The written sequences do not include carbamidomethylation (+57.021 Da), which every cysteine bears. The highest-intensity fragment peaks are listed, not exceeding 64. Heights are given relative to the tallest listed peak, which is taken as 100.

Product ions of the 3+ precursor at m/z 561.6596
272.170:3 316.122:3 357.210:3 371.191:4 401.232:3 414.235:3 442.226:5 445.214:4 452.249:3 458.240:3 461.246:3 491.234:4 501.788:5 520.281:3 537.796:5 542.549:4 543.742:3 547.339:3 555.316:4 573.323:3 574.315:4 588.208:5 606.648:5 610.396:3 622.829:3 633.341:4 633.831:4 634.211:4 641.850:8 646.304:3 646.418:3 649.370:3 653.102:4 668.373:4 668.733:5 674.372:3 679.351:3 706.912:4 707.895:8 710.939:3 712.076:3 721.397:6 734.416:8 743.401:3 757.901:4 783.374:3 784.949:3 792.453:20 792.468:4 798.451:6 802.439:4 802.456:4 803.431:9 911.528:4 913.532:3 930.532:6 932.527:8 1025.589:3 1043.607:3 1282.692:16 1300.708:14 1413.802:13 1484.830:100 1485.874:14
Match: VVAIQEIKDLLQDAK
Reliability: 0.99
Formula: C75H131N19O24
Theoretical neutral mass: 1681.9614 Da
Precursor mass error: -2.7 ppm
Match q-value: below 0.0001
Source protein: Large ribosomal subunit protein uL10 (rplJ, A0A3M7TMI0)
Order not shown by the fragments: Q5-E6, D9-L10, L11-K15
Peak annotations: int(IKD) = 357.210, int(IQE) = 371.191, int(AIQE) = 442.226, y5 = 574.315, y11-H2O++ = 641.850, y13-NH3++ = 734.416, y14++ = 792.453, y7 = 802.439, y8 = 930.532, y9-H2O = 1025.589, y9 = 1043.607, y11-H2O = 1282.692, y11 = 1300.708, y12 = 1413.802, y13 = 1484.830

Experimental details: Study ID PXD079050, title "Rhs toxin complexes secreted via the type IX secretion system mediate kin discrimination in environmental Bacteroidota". The sample material stems from Chryseobacterium nematophagum. Enzymatic digestion was performed using trypsin. For these measurements the instrument was timsTOF HT.